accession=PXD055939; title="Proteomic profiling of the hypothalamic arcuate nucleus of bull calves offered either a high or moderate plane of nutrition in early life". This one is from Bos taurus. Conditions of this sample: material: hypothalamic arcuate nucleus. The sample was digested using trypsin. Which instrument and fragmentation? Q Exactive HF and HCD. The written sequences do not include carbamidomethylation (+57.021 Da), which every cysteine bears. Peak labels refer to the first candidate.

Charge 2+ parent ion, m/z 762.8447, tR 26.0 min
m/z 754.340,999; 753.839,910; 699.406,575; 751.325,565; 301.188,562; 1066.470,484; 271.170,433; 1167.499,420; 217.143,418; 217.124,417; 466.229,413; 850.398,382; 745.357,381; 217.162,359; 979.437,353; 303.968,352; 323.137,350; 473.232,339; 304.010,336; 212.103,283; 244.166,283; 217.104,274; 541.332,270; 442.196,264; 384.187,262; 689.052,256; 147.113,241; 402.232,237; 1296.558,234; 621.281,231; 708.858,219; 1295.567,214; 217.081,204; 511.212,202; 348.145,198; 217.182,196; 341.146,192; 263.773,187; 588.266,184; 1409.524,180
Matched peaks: 147.11 = y1 +K | 244.17 = y2 +P | 301.19 = y3 +G | 473.23 = y5 +GD | 588.27 = y6 +D | 751.33 = y7 +Y | 850.40 = y8 +V | 979.44 = y9 +E | 1066.47 = y10 +S | 1167.50 = y11 +T | 1295.57 = y12 +Q | 212.10 = b2-H2O | 341.15 = b3-NH3 | 442.20 = b4-NH3 | 753.84 = prec-H2O++ | 754.34 = prec-NH3++ | 217.08 = internal SE
ID: QTQTSEVYDGDGPK
Confidence: firm
PTMs: none
Chemical formula: C63H97N17O27
Calculated monoisotopic mass: 1523.6740 Da
Precursor error: +0.6 ppm
Matched intensity: 50%
Cleavages seen: 11 of 13
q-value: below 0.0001
Source protein: Pericentriolar material 1 (PCM1, A0A3Q1LX22)
Protein's organism: Bos taurus
Observed mass: 1523.675 Da
Order taken from the database: Q1-T2, G10-D11